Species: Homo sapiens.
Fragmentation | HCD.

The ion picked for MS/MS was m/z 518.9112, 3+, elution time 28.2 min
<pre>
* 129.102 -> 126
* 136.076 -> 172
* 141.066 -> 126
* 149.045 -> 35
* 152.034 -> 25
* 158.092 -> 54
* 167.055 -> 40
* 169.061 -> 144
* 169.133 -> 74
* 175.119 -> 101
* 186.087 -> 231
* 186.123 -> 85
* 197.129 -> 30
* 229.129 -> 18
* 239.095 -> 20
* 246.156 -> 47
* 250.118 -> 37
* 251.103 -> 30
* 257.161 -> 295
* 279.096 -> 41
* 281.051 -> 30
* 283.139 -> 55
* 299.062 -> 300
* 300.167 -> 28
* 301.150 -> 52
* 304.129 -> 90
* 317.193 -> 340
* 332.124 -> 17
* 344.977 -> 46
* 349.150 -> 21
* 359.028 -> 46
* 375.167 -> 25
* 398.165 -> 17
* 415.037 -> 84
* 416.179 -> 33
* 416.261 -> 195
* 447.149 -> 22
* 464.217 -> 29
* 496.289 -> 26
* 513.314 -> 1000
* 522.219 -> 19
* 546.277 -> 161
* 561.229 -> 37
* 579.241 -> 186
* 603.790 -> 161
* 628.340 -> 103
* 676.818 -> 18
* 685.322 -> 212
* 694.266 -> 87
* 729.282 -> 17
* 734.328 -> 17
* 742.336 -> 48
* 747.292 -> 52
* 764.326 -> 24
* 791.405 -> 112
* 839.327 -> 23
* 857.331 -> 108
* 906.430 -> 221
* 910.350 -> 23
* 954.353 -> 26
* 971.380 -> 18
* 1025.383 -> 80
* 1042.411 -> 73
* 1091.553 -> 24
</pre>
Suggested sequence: ANYDGKDYDPVAAR, 99%
Mods: none
Molecular formula: C67H99N19O24
Precursor error: +0.5 ppm
Bonds covered: 12 of 13
Species: Homo sapiens
Measured neutral mass: 1553.712 Da
Peak labels: y1 +R 175.119, y2 +A 246.156, y3 +A 317.193, y4 +V 416.261, y5 +P 513.314, y5^2+ 257.161, y6 +D 628.340, y7 +Y 791.405, y8 +D 906.430, y10 +GK 1091.553, y10^2+ 546.277, y11^2+ +D 603.790, y12^2+ +Y 685.322, y13^2+ +N 742.336, b2 +AN 186.087, b3 +Y 349.150, b7 764.326, b9 +YD 1042.411, y2-NH3 229.129, y3-NH3 300.167, y5-NH3 496.289, b2-NH3 169.061, b3-NH3 332.124, b4-NH3 447.149, b7-NH3 747.292, b8-NH3 910.350, b9-NH3 1025.383, b10-H2O^2+ 561.229, a2 158.092, PV-CO internal 169.133, GK internal 186.123, PV internal 197.129, YD-CO internal 251.103, YD internal 279.096, DGK internal 301.150, DGKD internal 416.179, YDGK internal 464.217, KDYD internal 522.219, imm(Y) 136.076